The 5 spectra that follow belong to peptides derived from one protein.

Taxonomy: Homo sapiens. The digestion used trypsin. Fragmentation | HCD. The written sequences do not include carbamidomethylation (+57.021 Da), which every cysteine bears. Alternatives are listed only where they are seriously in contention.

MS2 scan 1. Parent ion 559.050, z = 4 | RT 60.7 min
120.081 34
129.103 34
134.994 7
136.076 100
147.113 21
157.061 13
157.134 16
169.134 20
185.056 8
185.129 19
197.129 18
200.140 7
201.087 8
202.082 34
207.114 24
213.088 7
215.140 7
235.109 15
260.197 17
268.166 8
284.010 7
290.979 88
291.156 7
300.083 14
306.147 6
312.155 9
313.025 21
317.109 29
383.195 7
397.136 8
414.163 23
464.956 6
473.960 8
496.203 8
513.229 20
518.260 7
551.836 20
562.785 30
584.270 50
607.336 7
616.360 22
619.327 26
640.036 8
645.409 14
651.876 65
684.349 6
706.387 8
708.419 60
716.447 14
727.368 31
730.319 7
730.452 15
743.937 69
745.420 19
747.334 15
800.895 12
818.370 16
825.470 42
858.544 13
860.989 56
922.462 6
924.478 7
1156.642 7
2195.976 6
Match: SNDPVAYALAEMLKENKVLK - 90%
Assigned peaks:
| m/z | ion |
|---|---|
| 129.103 | y1-H2O |
| 136.076 | imm(Y) |
| 147.113 | y1 |
| 157.134 | internal AL-CO |
| 169.134 | internal PV-CO |
| 185.056 | b2-NH3 |
| 185.129 | internal AL |
| 197.129 | internal PV |
| 201.087 | internal AE |
| 202.082 | b2 |
| 207.114 | internal AY-CO |
| 213.088 | internal DP |
| 235.109 | internal AY |
| 260.197 | y2 |
| 268.166 | internal PVA |
| 300.083 | b3-NH3 |
| 306.147 | internal AYA |
| 312.155 | internal DPV |
| 317.109 | b3 |
| 383.195 | internal DPVA |
| 397.136 | b4-NH3 |
| 414.163 | b4 |
| 496.203 | b5-NH3 |
| 513.229 | b5 |
| 551.836 | y9++ |
| 584.270 | b6 |
| 616.360 | y10++ |
| 651.876 | y11++ |
| 708.419 | y12++ |
| 730.452 | y6 |
| 743.937 | y13++ |
| 747.334 | b7 |
| 818.370 | b8 |
| 825.470 | y14++ |
| 858.544 | y7 |
| 860.989 | y15++ |

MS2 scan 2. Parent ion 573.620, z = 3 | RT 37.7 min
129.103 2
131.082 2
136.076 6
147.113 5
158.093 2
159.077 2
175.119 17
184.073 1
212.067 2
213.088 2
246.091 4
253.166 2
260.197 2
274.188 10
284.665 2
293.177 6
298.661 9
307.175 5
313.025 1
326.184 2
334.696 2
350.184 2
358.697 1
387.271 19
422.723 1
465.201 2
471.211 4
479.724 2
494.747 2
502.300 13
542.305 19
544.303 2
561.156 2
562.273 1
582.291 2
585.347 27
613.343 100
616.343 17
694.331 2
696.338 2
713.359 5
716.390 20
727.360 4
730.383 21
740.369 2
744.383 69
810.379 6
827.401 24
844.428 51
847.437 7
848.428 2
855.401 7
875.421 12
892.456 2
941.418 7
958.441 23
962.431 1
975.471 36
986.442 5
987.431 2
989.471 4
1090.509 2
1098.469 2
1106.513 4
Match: LRASNAMMNNNDLVR - 99%
Assigned peaks:
| m/z | ion |
|---|---|
| 131.082 | internal AS-CO |
| 158.093 | y1-NH3 |
| 159.077 | internal AS |
| 175.119 | y1 |
| 246.091 | internal MN |
| 253.166 | b2-NH3 |
| 274.188 | y2 |
| 298.661 | b6-NH3++ |
| 307.175 | b6++ |
| 387.271 | y3 |
| 479.724 | y8-NH3++ |
| 502.300 | y4 |
| 542.305 | b5 |
| 585.347 | a6 |
| 613.343 | b6 |
| 616.343 | y5 |
| 713.359 | y6-NH3 |
| 716.390 | a7 |
| 727.360 | b7-NH3 |
| 730.383 | y6 |
| 744.383 | b7 |
| 827.401 | y7-NH3 |
| 844.428 | y7 |
| 875.421 | b8 |
| 958.441 | y8-NH3 |
| 975.471 | y8 |
| 989.471 | b9 |
| 1106.513 | y9 |

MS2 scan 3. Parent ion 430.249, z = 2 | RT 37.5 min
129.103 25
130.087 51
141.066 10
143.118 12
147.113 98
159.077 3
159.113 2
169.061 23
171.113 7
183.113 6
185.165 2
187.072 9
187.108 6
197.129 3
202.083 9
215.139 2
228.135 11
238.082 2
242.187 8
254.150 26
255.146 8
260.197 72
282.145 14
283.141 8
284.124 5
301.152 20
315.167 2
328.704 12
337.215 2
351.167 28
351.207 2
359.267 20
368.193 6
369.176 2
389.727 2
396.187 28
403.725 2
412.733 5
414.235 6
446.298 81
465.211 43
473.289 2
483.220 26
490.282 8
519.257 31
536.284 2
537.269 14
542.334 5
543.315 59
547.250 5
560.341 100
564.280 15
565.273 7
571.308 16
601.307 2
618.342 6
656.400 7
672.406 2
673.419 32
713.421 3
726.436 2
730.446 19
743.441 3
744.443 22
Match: EGLNSVIK - 99%
Assigned peaks:
| m/z | ion |
|---|---|
| 129.103 | y1-H2O |
| 130.087 | y1-NH3 |
| 143.118 | internal GL-CO |
| 147.113 | y1 |
| 159.077 | a2 |
| 159.113 | internal SV-CO |
| 169.061 | b2-H2O |
| 171.113 | internal GL |
| 187.072 | b2 |
| 187.108 | internal SV |
| 202.083 | internal NS |
| 215.139 | y4-NH3++ |
| 228.135 | internal LN |
| 242.187 | y2-H2O |
| 260.197 | y2 |
| 282.145 | b3-H2O |
| 283.141 | internal NSV-H2O |
| 301.152 | internal NSV |
| 315.167 | internal LNS |
| 328.704 | y6-NH3++ |
| 337.215 | y6++ |
| 359.267 | y3 |
| 396.187 | b4-H2O |
| 414.235 | internal LNSV |
| 446.298 | y4 |
| 483.220 | b5-H2O |
| 542.334 | y5-H2O |
| 543.315 | y5-NH3 |
| 560.341 | y5 |
| 656.400 | y6-NH3 |
| 673.419 | y6 |
| 713.421 | y7-NH3 |
| 730.446 | y7 |

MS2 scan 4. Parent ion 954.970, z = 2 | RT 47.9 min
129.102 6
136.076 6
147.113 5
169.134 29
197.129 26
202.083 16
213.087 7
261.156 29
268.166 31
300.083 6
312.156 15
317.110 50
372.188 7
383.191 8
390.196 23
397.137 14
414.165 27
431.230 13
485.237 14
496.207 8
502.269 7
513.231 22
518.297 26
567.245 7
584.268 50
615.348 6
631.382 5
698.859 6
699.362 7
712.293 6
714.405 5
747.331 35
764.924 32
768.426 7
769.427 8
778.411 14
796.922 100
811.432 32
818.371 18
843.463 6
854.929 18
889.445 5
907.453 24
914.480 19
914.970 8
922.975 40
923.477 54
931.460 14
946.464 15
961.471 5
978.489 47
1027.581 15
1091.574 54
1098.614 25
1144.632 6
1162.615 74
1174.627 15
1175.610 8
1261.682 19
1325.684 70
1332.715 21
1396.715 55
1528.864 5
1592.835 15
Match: SNDPVAYALAEM[Oxidation]LKENK - 90%
Assigned peaks:
| m/z | ion |
|---|---|
| 129.102 | y1-H2O |
| 136.076 | imm(Y) |
| 147.113 | y1 |
| 169.134 | internal PV-CO |
| 197.129 | internal PV |
| 202.083 | b2 |
| 213.087 | internal DP |
| 261.156 | y2 |
| 268.166 | internal PVA |
| 300.083 | b3-NH3 |
| 312.156 | internal DPV |
| 317.110 | b3 |
| 372.188 | y3-H2O |
| 383.191 | internal DPVA |
| 390.196 | y3 |
| 397.137 | b4-NH3 |
| 414.165 | b4 |
| 431.230 | internal PVAY |
| 485.237 | a5 |
| 496.207 | b5-NH3 |
| 502.269 | internal PVAYA |
| 513.231 | b5 |
| 518.297 | y4 |
| 567.245 | b6-NH3 |
| 584.268 | b6 |
| 615.348 | internal PVAYAL |
| 631.382 | y5 |
| 698.859 | y12++ |
| 699.362 | y12++ isotope |
| 747.331 | b7 |
| 764.924 | y14-CH4SO++ |
| 778.411 | y6 |
| 796.922 | y14++ |
| 818.371 | b8 |
| 843.463 | y7-CH4SO |
| 889.445 | y7-H2O |
| 907.453 | y7 |
| 922.975 | prec-CH4SO++ |
| 923.477 | prec-CH4SO++ isotope |
| 931.460 | b9 |
| 946.464 | prec-NH3++ |
| 961.471 | y8-NH3 |
| 978.489 | y8 |
| 1027.581 | y9-CH4SO |
| 1091.574 | y9 |
| 1098.614 | y10-CH4SO |
| 1162.615 | y10 |
| 1261.682 | y11-CH4SO |
| 1325.684 | y11 |
| 1332.715 | y12-CH4SO |
| 1396.715 | y12 |
| 1592.835 | y14 |

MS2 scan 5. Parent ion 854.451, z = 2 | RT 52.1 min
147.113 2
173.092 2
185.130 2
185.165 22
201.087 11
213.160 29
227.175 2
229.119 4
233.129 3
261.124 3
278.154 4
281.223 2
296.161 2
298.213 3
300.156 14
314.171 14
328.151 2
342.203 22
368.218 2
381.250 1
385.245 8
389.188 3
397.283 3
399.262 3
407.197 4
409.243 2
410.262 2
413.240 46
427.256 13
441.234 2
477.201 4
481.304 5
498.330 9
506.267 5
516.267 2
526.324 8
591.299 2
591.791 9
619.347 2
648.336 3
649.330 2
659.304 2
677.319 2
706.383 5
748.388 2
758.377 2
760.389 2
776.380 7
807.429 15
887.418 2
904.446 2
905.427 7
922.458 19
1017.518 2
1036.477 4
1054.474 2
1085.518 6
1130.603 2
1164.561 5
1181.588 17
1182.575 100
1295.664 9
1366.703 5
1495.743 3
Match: LVEALPYN[Deamidated]TSLVEMK - 99%
Assigned peaks:
| m/z | ion |
|---|---|
| 147.113 | y1 |
| 173.092 | internal EA-CO |
| 185.130 | internal AL |
| 185.165 | a2 |
| 201.087 | internal EA |
| 213.160 | b2 |
| 229.119 | internal VE |
| 261.124 | y2-NH3 |
| 278.154 | y2 |
| 296.161 | internal EAL-H2O |
| 300.156 | internal VEA |
| 314.171 | internal EAL |
| 342.203 | b3 |
| 385.245 | a4 |
| 389.188 | y3-H2O |
| 407.197 | y3 |
| 413.240 | b4 |
| 477.201 | internal PYN[Deamidated]T |
| 498.330 | a5 |
| 506.267 | y4 |
| 526.324 | b5 |
| 591.791 | y10++ |
| 619.347 | y5 |
| 648.336 | y11++ |
| 677.319 | internal PYN[Deamidated]TSL |
| 706.383 | y6 |
| 807.429 | y7 |
| 904.446 | y8-H2O |
| 905.427 | y8-NH3 |
| 922.458 | y8 |
| 1085.518 | y9 |
| 1164.561 | y10-H2O |
| 1182.575 | y10 |
| 1295.664 | y11 |
| 1366.703 | y12 |
| 1495.743 | y13 |

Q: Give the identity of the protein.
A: Tropomodulin-1 (TMOD1, P28289).

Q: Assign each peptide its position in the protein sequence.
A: EGLNSVIK (159-166), SNDPVAYALAEMLKENK (236-252), SNDPVAYALAEMLKENKVLK (236-255), LVEALPYNTSLVEMK (272-286), LRASNAMMNNNDLVR (326-340).

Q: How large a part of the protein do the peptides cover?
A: 58 of the 359 residues, or 16%.